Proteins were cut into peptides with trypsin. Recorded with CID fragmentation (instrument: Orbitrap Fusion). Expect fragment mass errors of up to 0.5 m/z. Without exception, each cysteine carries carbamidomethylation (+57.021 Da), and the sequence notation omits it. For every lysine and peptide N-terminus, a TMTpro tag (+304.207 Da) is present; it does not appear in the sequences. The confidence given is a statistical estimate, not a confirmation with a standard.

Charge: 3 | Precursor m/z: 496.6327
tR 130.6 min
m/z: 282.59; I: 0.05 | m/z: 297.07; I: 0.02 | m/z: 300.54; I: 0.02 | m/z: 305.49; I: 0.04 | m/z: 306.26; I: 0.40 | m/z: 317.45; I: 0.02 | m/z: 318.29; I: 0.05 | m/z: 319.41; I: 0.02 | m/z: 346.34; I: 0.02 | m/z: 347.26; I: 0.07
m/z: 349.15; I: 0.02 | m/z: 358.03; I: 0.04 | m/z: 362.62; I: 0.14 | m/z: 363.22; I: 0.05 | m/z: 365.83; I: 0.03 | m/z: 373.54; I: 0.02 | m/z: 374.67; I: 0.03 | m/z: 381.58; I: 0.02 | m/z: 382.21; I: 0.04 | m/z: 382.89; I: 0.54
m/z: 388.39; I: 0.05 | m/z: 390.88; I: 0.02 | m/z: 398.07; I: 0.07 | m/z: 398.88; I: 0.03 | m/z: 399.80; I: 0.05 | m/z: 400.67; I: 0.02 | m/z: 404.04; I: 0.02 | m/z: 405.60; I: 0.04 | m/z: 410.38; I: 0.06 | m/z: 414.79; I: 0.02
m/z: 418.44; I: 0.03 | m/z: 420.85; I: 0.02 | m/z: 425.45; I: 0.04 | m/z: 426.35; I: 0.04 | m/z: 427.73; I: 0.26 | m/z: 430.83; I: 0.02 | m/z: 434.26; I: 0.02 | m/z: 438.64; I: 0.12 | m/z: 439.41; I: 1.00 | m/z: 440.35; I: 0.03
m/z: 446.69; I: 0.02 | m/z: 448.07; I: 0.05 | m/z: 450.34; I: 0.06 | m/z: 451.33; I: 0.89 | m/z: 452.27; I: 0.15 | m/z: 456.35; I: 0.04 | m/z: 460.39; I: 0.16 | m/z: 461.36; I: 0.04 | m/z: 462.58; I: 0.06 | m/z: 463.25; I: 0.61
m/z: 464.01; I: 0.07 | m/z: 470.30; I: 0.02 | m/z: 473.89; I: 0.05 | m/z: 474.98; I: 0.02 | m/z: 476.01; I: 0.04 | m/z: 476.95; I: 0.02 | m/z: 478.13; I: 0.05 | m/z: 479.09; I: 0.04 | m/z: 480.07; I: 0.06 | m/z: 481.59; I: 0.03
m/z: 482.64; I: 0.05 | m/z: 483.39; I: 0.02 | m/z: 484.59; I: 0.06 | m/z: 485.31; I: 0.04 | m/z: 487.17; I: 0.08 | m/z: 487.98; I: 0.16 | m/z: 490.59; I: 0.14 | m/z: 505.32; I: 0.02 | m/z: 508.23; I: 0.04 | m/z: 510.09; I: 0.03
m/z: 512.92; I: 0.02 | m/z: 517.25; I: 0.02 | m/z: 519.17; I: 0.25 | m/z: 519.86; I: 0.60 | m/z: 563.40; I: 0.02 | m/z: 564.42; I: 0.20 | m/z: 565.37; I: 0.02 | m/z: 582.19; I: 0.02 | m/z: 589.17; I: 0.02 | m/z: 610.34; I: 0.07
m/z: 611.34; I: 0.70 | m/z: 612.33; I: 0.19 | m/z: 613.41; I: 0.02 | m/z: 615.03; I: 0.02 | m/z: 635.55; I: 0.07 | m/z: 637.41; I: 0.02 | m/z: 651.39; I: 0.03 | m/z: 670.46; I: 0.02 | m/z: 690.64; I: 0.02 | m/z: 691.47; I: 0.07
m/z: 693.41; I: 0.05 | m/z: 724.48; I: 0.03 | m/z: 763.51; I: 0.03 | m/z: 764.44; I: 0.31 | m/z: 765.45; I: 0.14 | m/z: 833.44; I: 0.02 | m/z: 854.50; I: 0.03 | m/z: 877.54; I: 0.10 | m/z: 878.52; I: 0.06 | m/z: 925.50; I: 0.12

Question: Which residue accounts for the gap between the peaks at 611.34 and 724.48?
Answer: The spacing comes out at 113.14. That corresponds to leucine or isoleucine (L/I), residue mass 113.08.

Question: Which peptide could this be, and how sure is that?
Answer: IFQALCK, 99%

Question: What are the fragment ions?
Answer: [(306.26, "y2++"), (362.62, "y3++"), (382.89, "b4++"), (418.44, "b1"), (439.41, "b5++"), (451.33, "y1"), (452.27, "y1 isotope"), (490.59, "parent-H2O+++"), (519.17, "b6++"), (611.34, "y2"), (612.33, "y2 isotope"), (693.41, "b3"), (724.48, "y3"), (764.44, "b4"), (765.45, "b4 isotope"), (877.54, "b5"), (878.52, "b5 isotope")]

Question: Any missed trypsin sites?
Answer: No missed cleavages.

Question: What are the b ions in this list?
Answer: b1, b3, b4, b5 and b6.

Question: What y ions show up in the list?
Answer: y1, y2 and y3.